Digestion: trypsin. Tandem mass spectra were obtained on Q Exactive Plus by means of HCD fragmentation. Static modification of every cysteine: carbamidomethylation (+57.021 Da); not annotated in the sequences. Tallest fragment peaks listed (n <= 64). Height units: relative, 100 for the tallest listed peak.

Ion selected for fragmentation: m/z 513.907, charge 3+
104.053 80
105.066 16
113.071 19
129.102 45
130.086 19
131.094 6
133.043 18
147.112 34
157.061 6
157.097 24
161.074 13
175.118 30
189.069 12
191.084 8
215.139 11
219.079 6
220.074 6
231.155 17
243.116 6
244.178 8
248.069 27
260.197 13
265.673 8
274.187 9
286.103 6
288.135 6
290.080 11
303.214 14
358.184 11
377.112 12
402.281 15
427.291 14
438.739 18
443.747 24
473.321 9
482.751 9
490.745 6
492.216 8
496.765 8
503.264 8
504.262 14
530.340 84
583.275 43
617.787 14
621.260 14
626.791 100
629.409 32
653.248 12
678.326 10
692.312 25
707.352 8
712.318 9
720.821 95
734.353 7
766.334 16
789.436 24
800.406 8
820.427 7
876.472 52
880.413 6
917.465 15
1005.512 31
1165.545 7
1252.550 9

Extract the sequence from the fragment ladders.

Precursor m/z = 513.907, charge = 3+, neutral mass = 1538.699 Da.

y ladder, starting at 19.018 for water plus a proton, read from the C-terminus:
y1 175.118: +156.100 = R
y2 303.214: +128.096 = K
y3 402.281: +99.067 = V
y4 473.321: +71.040 = A
y5 530.340: +57.019 = G
y6 629.409: +99.069 = V
y7 789.436: +160.027 = C(+57.02)
y8 876.472: +87.036 = S
y9 1005.512: +129.040 = E
y10 1165.545: +160.033 = C(+57.02)
Between the last y ion and the whole peptide (MH+): 374.16 = a stretch of undetermined residues

b series, N-terminal residue first, counted from a proton (1.007):
b? 157.097: +156.090 = a mass that would fit R, or G + V
b? 288.135: +131.038 = M

Joining the ladders at b 288.135 and y 1165.545: 87.03 = S

Result: {156.090}MSCESCVGAVKR, incomplete where a mass is shown.

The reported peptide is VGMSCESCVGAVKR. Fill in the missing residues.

- VG: calculated 156.090, observed 156.090
Calculated mass 1538.700 Da; observed 1538.699 Da.

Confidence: confident
Labelled peaks:
104.053 M immonium
129.102 a2
133.043 C(cam) immonium
157.097 b2
161.074 internal GM-CO
175.118 y1
189.069 internal GM
191.084 internal MS-CO
219.079 internal MS
220.074 internal SC-CO
248.069 internal SC
265.673 y5++
288.135 b3
290.080 internal CE
303.214 y2
377.112 internal SCE
402.281 y3
438.739 y8++
473.321 y4
503.264 y9++
530.340 y5
583.275 y10++
617.787 y11-H2O++
626.791 y11++
629.409 y6
692.312 y12++
720.821 y13++
789.436 y7
876.472 y8
1005.512 y9
1165.545 y10